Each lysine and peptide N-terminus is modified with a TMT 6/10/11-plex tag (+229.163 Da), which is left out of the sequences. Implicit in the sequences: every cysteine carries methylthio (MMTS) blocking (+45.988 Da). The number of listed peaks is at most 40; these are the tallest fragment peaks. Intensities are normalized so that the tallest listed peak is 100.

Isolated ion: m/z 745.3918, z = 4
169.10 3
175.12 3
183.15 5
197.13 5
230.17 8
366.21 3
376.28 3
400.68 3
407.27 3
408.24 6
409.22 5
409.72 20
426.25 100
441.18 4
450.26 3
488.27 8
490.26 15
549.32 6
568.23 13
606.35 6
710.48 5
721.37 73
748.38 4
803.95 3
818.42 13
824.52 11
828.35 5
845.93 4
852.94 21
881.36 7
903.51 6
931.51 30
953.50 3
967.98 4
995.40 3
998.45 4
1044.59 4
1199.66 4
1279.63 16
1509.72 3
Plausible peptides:
1. YGVGDPILTEPAIAKNPY(ph)DPPGR | firm
Modified residues: phosphorylation on Y18 | Chemical formula: C127[13C]8H211N30[15N]2O41P | Theoretical neutral mass: 2977.5356 Da | Bonds covered: 12 of 22 | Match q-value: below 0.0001 | Protein: Titin (Ttn, A2ASS6) | Residues: 21257-21279 | Measured neutral mass: 2977.538 Da | Order taken from the database: Y1-G2, T9-E10, P11-K15, P17-D19, P20-G22
Annotated peaks: 426.25 [y4]; 721.37 [b5]; 931.51 [b7]; 852.94 [y13++]; 818.42 [b6]; 824.52 [int(PAIAKN)]; 230.17 [cleaved tag]; 881.36 [y7]; 549.32 [b3]; 903.51 [a7]; 606.35 [b4]; 408.24 [y4-H2O]; 710.48 [int(PAIAK)]; 409.22 [y4-NH3]; 967.98 [y15++]; 1044.59 [b8]; 441.18 [y7++]; 175.12 [y1]; 995.40 [y8]; 450.26 [b2]; 169.10 [int(PA)]

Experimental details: Sample source (organism): Mus musculus. Conditions of this sample: strain: C57BL/6J; material: quadriceps muscle; extract: TiO2 phosphopeptide enrichment (acetyl-lysine flow-through); sex: male; mixed groups: young, aged, aged + Corylin, pooled reference. Digest: trypsin. The mass spectrometer used for acquisition was Orbitrap Fusion Lumos.